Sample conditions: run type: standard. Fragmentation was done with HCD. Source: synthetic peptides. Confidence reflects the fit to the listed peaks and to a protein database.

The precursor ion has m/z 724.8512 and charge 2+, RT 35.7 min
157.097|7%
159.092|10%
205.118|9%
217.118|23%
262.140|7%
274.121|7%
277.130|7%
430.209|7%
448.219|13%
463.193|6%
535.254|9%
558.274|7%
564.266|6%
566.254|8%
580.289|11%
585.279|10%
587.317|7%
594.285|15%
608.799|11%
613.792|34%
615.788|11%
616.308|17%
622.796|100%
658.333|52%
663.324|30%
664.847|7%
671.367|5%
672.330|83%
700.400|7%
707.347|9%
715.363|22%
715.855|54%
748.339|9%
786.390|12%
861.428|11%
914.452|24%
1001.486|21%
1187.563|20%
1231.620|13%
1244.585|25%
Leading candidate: LC[Carbamidomethyl]QRLDGASWGVS [99%]
Modifications: carbamidomethylation on C2 | Calculated mass: 1447.6878 Da | Precursor mass error: +0.0 ppm | Intensity explained: 60% | Bond coverage: 8 of 12 | Measured neutral mass: 1447.688 Da | Order not shown by the fragments: L1-C2, Q3-L5, G7-A8
Assigned peaks: GV internal = 157.097, W immonium = 159.092, y2+ = 205.118, y3+ = 262.140, b2+ = 274.121, y4-H2O+ = 430.209, y4+ = 448.219, y5+ = 535.254, b10-H2O++ = 585.279, b10++ = 594.285, b11-H2O++ = 613.792, b11++ = 622.796, b12-H2O++ = 663.324, b5+ = 671.367, b12++ = 672.330, b6+ = 786.390, b8+ = 914.452, b9+ = 1001.486, b10+ = 1187.563, b11+ = 1244.585